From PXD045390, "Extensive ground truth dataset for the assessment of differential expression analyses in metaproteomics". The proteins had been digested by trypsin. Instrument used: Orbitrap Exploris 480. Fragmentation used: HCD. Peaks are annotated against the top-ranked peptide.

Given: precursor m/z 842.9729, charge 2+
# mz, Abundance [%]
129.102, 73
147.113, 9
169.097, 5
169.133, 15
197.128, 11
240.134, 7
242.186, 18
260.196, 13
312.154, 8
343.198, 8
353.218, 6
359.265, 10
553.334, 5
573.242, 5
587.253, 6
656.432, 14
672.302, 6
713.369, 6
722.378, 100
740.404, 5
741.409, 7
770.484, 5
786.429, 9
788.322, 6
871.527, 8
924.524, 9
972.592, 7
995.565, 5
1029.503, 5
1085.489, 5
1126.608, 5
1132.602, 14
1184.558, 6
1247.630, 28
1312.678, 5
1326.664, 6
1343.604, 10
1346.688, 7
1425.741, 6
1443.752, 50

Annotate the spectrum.
147.113,y1 +K
260.196,y2 +L
359.265,y3 +V
656.432,y6 +PSI
770.484,y7 +N
871.527,y8 +T
1132.602,y10 +C(cam)T
1247.630,y11 +D
1346.688,y12 +V
1443.752,y13 +P
722.378,y13^2
786.429,y14^2 +K
242.186,b2 +LK
553.334,b5 +PVD
713.369,b6 +C(cam)
1029.503,b9 +TTN
1326.664,b12 +PSI
1425.741,b13 +V
129.102,y1-H2O
169.133,internal PV-CO
197.128,internal PV
312.154,internal PVD

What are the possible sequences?
LKPVDC(cam)TTNPSIVLK, high, 99%

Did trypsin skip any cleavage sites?
No missed cleavages.

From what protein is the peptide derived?
Transaldolase (tal, B5ZQY2, Rhizobium leguminosarum), residues 27 to 41 (not unique: other genes encoding it, 1).

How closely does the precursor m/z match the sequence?
Using the theoretical m/z of 842.9687, one obtains an error of +4.9 ppm.